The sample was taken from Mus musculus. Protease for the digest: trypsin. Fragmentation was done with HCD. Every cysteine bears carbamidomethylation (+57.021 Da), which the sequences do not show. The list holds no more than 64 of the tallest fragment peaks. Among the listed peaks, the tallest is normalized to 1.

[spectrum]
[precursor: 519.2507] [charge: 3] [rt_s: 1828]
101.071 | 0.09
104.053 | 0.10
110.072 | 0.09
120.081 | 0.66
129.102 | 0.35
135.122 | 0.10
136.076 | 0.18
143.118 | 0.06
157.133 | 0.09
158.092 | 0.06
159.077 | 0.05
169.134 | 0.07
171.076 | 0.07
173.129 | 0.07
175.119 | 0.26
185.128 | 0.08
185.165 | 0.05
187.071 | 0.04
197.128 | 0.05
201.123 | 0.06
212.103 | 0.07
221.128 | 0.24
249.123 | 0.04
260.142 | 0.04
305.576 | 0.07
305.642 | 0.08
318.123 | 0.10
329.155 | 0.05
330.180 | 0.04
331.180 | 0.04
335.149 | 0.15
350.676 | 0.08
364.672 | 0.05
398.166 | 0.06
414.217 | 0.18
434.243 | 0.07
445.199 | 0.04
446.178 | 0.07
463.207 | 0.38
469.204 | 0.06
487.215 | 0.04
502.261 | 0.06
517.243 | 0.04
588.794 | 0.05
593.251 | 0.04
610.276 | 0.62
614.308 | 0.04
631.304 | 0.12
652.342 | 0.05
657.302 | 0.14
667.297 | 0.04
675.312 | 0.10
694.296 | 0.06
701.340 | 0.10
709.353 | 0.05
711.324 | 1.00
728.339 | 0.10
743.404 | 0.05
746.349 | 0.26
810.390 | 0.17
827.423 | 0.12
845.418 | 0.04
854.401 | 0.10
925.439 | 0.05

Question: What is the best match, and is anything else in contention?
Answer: MKADAGTAVTFQCR, 98%

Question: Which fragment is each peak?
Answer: y1 175.119 | y2 335.149 | y3 463.207 | y4 610.276 | y4++ 305.642 | y5 711.324 | y6 810.390 | b2 260.142 | b3 331.180 | b5 517.243 | b7 675.312 | b8 746.349 | b9 845.418 | y1-NH3 158.092 | y2-NH3 318.123 | y3-H2O 445.199 | y3-NH3 446.178 | y4-NH3 593.251 | y5-NH3 694.296 | b7-H2O 657.302 | b7-H2O++ 329.155 | b8-H2O 728.339 | b8-H2O++ 364.672 | int GT 159.077 | int VT-CO 173.129 | int AD 187.071 | int VT 201.123 | int TF-CO 221.128 | int TF 249.123 | imm. Q 101.071 | imm. M 104.053 | imm. F 120.081

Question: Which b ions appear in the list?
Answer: b2, b3, b5, b7, b8 and b9.

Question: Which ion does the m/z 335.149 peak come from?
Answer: The ion observed at m/z 335.149 is y2. It represents the last 2 residues (CR), charge 1+.